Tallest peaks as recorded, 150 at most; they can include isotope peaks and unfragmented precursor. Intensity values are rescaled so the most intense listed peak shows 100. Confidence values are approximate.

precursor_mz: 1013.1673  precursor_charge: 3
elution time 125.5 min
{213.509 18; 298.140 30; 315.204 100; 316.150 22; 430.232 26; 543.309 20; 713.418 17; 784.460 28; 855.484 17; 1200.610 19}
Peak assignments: 315.204 -> y3 +PAK, 430.232 -> y4 +D, 543.309 -> y5 +I, 713.418 -> y7 +GI, 784.460 -> y8 +A, 855.484 -> y9 +A, 316.150 -> b3 +VSE, 298.140 -> b3-H2O
Call: VSELPSGQGLNAATGEYVDM[Oxidation]FAAGIIDPAK (60%) or another sequence or form (40%)
Neutral mass: 3036.480 Da

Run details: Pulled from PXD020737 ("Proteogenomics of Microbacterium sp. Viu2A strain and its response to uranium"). Origin (species): Microbacterium sp. Sample conditions: strain: Viu2A. The digestion used trypsin. The instrument used was Q Exactive HF.